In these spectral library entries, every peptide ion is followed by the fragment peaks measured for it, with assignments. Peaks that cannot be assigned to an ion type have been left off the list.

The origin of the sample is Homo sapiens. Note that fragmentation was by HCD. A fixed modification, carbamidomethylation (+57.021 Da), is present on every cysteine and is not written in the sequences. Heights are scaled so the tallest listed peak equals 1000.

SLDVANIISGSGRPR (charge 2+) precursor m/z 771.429
<pre>
173.128:477 (a2)
175.119:146 (y1)
186.087:59 (AN internal)
187.108:135 (DV-CO internal)
201.123:312 (b2)
215.102:110 (DV internal)
272.172:220 (y2)
285.156:82 (VAN internal)
286.139:89 (DVA internal)
316.150:1000 (b3)
387.224:131 (a4)
415.219:193 (b4)
468.246:55 (b5-H2O)
486.256:100 (b5)
583.271:81 (b6-NH3)
600.298:82 (b6)
612.320:90 (y6-NH3)
613.854:63 (y12++)
629.349:85 (y6)
699.354:279 (y7-NH3)
713.382:84 (b7)
716.380:300 (y7)
812.438:299 (y8-NH3)
829.464:303 (y8)
925.522:76 (y9-NH3)
942.545:65 (y9)
1039.566:156 (y10-NH3)
1056.589:146 (y10)
1110.603:134 (y11-NH3)
1127.630:142 (y11)
</pre>
Chance of being right: 99%

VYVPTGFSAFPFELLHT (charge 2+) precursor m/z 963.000
<pre>
110.072:221 (H immonium)
120.081:193 (F immonium)
136.076:224 (Y immonium)
171.113:144 (PT-CO internal)
199.108:140 (PT internal)
235.144:506 (a2)
238.119:85 (PTG-H2O internal)
239.114:93 (y2-H2O)
256.130:85 (PTG internal)
257.124:253 (y2)
263.139:1000 (b2)
362.208:103 (b3)
403.197:138 (PTGF internal)
487.256:84 (PFEL internal)
561.268:80 (PTGFSA internal)
737.399:80 (PFELLH internal)
773.385:93 (y14-H2O++)
782.396:410 (y14++)
831.927:86 (y15++)
832.433:107 (y15++ isotope)
838.444:80 (y7-H2O)
856.457:485 (y7)
1003.526:203 (y8)
1074.565:125 (y9)
1161.599:225 (y10)
1308.668:127 (y11)
1365.684:148 (y12)
1466.723:84 (y13)
1563.785:384 (y14)
</pre>
Chance of being right: 99%

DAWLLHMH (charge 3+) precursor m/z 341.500
<pre>
110.072:472 (H immonium)
156.077:584 (y1)
159.076:1000 (a2)
159.091:693 (W immonium)
169.061:179 (b2-H2O)
187.071:141 (b2)
212.592:97 (y3++)
230.129:102 (AW-CO internal)
251.150:214 (LH internal)
258.123:101 (AW internal)
269.107:477 (y2-H2O)
269.134:95 (y4++)
272.175:321 (WL-CO internal)
287.117:483 (y2)
300.170:75 (WL internal)
325.676:206 (y5++)
364.234:263 (LLH internal)
382.190:272 (LHM internal)
424.175:435 (y3)
495.274:89 (LLHM internal)
537.260:351 (y4)
650.344:225 (y5)
</pre>
Chance of being right: 99%